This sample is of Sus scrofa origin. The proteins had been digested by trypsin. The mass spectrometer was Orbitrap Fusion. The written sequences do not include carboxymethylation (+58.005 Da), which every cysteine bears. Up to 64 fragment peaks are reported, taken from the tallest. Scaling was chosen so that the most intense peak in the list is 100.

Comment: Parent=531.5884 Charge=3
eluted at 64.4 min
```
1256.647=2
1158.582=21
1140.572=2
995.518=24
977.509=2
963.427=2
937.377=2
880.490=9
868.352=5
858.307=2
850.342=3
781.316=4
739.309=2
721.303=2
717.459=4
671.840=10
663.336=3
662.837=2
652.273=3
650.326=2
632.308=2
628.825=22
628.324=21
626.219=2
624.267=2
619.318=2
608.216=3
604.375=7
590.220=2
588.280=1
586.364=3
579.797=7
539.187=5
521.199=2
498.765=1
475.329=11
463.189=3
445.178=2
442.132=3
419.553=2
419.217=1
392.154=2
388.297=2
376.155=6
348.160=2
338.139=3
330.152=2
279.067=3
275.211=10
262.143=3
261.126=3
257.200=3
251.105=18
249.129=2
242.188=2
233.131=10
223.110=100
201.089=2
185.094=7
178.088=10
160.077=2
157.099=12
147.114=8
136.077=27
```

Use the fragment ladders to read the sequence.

The precursor's neutral mass is 1591.743 Da, given m/z 531.5884 and charge 3+.

With water plus a proton (19.018) as the starting point, the y ladder from the C-terminus reads:
y1 147.114: +128.096 = K
y2 275.211: +128.097 = K
y3 388.297: +113.086 = L/I
y4 475.329: +87.032 = S
y5 604.375: +129.046 = E
y6 717.459: +113.084 = L/I
y7 880.490: +163.031 = M(+31.99)
y8 995.518: +115.028 = D
y9 1158.582: +163.064 = Y
Last y ion to whole peptide (MH+): 434.17 = residues not identified by this step

b series | from N-terminus | start H+ (1.007):
b2 251.105: +250.098 = maybe S + Y; order not shown
b3 338.139: +87.034 = S

Given the precursor mass, the b ion at 338.139 and the y ion at 1158.582 break bonds that are 97.04 apart: P

Putting the steps together: <gap 250.098>SPYDM(+31.99)LESLKK. This is not a full sequence. Each L may be isoleucine.

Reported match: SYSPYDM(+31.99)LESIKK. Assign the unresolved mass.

SY accounts for the 250.098 gap (calc. 250.095).
Whole peptide: calculated 1591.744 Da, measured 1591.743.

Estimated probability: 90%
Matched peaks:
- 136.08: imm Y
- 147.11: y1
- 157.10: SP-CO internal
- 185.09: SP internal
- 223.11: a2
- 233.13: PY-CO internal
- 242.19: IK internal
- 251.11: b2
- 257.20: y2-H2O
- 261.13: PY internal
- 275.21: y2
- 279.07: DM(+31.99) internal
- 338.14: b3
- 348.16: YSP internal
- 376.16: PYD internal
- 388.30: y3
- 392.15: DM(+31.99)L internal
- 419.22: y10+++
- 419.55: y10+++ 13C
- 442.13: YDM(+31.99) internal
- 463.19: SPYD internal
- 475.33: y4
- 521.20: DM(+31.99)LE internal
- 539.19: PYDM(+31.99) internal
- 579.80: y9++
- 586.36: y5-H2O
- 604.38: y5
- 619.32: y10-H2O++
- 628.32: y10++
- 628.83: y10++ 13C
- 652.27: PYDM(+31.99)L internal
- 662.84: y11-H2O++
- 663.34: y11-H2O++ 13C
- 671.84: y11++
- 717.46: y6
- 781.32: PYDM(+31.99)LE internal
- 858.31: b7-H2O
- 880.49: y7
- 977.51: y8-H2O
- 995.52: y8
- 1140.57: y9-H2O
- 1158.58: y9